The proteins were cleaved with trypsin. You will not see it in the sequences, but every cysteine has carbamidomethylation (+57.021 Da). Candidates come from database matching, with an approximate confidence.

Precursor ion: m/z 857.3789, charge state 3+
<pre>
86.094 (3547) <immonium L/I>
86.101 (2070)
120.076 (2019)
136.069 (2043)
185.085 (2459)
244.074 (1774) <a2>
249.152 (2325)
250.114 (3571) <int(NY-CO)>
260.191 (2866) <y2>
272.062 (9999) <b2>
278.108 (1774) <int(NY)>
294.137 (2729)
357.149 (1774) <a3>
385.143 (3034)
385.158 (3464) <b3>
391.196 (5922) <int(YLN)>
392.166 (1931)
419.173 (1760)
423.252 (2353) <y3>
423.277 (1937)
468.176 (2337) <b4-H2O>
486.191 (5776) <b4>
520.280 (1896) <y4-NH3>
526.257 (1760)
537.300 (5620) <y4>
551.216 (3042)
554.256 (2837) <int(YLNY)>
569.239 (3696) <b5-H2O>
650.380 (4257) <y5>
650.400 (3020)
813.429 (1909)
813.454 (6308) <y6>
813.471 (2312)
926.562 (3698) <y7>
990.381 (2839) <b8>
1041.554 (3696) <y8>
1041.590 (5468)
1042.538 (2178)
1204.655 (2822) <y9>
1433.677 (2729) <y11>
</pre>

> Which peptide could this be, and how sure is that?
[-17.0265]-QCITTENCFDNYDLYLNYIK
Conf.: 0.99

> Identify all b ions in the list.
b2, b3, b4 and b8.

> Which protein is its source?
Hydantoinase B/oxoprolinase family protein (HG562_03450, A0AAE7TSL7, Helicobacter pylori), residues 592 to 611 (not unique: other genes encoding it, 32).

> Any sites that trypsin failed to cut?
Zero missed sites.